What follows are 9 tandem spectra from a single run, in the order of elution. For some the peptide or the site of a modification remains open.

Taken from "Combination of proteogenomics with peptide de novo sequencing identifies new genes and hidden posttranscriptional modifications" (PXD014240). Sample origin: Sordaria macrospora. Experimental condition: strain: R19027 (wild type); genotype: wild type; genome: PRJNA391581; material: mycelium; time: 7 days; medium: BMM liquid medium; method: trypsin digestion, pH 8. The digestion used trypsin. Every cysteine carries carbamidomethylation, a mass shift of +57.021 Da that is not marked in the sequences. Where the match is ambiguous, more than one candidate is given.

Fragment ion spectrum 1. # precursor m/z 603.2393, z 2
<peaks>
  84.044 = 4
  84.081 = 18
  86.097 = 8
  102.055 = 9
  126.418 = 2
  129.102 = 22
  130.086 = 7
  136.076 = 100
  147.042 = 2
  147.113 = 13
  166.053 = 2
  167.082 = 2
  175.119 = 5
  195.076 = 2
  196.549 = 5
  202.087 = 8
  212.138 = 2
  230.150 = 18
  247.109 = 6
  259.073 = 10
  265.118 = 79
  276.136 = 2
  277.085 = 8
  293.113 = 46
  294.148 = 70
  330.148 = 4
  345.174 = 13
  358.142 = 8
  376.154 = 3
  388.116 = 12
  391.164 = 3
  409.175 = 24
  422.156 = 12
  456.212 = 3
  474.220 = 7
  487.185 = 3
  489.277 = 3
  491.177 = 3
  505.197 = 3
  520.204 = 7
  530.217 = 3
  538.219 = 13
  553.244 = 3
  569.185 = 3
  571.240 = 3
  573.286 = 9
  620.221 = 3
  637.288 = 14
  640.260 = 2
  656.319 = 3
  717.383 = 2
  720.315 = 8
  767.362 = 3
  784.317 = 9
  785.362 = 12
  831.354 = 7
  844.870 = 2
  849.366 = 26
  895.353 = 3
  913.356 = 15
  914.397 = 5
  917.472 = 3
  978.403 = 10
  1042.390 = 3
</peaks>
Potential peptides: unassigned

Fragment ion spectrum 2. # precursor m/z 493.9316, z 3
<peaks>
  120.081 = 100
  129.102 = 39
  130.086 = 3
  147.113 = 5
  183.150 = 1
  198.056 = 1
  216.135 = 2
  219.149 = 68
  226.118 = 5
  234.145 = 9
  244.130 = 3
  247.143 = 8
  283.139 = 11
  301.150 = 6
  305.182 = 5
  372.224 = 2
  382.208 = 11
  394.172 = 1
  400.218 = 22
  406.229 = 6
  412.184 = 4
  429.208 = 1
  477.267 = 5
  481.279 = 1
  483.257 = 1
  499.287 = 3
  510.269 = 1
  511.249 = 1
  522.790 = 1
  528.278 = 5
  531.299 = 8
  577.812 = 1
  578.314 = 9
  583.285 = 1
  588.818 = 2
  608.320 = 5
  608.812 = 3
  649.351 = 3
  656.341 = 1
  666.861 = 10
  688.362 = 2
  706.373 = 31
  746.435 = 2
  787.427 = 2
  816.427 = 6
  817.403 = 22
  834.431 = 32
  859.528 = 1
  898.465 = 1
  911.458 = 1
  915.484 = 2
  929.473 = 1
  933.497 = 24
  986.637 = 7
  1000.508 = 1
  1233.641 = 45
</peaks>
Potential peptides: no peptide assigned

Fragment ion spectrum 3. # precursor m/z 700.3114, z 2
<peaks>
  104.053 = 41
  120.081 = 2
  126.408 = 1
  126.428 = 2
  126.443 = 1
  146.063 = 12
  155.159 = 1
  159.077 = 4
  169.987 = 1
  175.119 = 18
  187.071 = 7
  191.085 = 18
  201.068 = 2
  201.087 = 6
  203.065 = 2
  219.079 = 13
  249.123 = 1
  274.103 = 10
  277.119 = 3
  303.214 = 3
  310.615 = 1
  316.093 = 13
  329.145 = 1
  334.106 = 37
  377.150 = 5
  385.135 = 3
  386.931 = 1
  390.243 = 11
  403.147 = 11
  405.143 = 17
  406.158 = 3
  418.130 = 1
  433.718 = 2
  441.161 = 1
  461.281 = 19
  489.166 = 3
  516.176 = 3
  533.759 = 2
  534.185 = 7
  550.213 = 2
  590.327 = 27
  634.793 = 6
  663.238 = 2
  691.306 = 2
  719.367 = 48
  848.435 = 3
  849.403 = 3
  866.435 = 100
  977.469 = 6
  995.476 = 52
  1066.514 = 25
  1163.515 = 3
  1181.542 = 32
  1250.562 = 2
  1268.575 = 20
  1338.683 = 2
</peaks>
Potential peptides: no peptide assigned

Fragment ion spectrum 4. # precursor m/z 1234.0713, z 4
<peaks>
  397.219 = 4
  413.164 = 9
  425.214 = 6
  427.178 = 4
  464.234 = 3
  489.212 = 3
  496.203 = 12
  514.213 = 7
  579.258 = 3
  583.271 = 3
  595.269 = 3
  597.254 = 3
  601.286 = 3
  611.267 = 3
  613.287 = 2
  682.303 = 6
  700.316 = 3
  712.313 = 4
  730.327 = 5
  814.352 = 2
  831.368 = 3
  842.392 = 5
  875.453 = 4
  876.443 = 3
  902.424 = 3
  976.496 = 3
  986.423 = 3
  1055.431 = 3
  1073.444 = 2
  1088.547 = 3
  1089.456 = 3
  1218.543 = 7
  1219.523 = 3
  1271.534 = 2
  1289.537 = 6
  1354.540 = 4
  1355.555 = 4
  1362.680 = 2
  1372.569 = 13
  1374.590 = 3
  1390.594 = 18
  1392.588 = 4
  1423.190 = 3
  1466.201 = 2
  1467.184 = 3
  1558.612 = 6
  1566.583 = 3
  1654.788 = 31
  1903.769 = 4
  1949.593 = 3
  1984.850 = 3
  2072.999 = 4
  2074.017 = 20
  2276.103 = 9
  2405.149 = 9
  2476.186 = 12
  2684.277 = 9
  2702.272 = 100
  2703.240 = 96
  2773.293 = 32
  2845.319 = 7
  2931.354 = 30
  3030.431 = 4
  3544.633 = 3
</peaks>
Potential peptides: no reliable match

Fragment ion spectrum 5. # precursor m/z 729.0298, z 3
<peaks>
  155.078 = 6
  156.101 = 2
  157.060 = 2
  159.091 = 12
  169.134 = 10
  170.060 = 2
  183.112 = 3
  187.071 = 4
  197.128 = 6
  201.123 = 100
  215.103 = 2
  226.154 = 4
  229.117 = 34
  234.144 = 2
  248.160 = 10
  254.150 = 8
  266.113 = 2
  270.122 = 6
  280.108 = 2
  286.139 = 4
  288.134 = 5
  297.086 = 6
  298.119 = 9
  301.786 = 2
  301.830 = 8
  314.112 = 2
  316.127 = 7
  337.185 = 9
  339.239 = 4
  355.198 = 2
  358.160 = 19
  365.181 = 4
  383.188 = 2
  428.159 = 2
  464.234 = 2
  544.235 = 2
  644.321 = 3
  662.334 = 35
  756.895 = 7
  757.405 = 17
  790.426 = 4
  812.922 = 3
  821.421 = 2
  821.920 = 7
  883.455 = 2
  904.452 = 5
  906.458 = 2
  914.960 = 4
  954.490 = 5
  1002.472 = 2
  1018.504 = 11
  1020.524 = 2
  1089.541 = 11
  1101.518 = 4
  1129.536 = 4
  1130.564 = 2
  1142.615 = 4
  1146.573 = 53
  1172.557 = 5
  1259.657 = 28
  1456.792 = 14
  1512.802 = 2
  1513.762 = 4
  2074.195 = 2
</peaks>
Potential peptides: not identified

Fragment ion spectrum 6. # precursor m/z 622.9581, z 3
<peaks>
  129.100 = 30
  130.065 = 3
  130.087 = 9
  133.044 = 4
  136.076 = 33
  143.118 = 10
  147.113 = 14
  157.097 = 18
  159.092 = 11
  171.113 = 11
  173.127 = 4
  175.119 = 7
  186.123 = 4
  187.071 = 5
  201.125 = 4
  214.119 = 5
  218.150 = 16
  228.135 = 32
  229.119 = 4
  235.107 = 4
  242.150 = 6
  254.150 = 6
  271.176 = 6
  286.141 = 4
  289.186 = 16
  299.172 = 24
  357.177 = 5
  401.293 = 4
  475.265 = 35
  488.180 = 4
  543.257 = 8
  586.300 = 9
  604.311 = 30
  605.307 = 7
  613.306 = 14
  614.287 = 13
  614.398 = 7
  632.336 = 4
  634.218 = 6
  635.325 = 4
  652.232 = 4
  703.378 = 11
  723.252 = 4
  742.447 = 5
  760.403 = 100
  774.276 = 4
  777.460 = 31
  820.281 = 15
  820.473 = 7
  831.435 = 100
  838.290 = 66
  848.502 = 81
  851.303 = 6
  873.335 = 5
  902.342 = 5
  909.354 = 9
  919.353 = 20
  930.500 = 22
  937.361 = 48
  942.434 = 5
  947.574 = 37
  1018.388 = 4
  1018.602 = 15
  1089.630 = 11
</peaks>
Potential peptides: unidentified
Some peaks fit a peptide that may have been co-isolated: GVAAVAYNVLLR (2+), giving b2+ at 157.097, y1+ at 175.119, b3+ at 228.135, b4+ at 299.172, y5+ at 614.398, b7+ at 632.336, y6+ at 777.460, y7+ at 848.502, y8+ at 947.574, y9+ at 1018.602

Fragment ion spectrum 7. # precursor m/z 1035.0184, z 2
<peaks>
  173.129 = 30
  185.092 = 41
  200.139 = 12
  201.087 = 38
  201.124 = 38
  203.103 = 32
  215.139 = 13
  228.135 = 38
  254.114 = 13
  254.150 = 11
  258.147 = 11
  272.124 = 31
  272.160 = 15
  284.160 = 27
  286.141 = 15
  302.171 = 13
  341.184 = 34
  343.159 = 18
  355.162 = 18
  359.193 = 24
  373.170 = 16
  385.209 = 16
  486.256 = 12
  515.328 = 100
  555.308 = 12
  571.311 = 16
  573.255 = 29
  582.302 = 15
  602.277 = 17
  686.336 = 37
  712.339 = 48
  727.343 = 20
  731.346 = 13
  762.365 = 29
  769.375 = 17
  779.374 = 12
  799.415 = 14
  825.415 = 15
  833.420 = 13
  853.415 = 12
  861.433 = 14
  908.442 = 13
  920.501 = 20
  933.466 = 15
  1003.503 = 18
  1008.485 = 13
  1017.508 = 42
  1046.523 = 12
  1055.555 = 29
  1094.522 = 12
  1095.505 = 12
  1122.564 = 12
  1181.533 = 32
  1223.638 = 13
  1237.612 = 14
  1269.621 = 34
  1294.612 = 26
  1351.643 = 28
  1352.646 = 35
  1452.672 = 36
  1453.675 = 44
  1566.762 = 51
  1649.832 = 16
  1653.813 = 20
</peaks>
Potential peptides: not identified

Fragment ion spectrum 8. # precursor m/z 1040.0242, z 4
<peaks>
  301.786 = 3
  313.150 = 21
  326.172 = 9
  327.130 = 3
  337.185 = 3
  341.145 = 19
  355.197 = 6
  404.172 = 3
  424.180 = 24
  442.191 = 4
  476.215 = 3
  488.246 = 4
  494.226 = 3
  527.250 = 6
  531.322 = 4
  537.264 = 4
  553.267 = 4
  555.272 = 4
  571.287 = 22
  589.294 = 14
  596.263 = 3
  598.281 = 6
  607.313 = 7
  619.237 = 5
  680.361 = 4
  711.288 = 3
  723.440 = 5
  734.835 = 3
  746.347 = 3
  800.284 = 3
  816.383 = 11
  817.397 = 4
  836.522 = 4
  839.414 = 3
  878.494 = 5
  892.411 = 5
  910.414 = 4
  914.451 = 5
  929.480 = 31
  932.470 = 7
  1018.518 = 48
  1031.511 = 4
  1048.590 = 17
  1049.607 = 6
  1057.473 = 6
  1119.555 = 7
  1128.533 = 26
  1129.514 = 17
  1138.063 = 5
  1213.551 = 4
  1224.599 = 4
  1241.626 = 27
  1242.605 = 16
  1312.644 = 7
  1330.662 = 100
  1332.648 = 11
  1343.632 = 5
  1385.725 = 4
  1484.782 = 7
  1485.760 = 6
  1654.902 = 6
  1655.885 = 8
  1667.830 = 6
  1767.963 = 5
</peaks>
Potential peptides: none found

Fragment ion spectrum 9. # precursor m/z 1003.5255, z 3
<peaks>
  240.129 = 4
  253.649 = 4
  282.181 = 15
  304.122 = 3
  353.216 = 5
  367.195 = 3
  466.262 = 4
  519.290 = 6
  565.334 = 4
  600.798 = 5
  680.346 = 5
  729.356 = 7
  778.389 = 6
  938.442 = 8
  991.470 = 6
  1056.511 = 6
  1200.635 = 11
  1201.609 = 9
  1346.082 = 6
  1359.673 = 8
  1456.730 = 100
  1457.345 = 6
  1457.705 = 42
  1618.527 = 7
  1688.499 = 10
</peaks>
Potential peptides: unidentified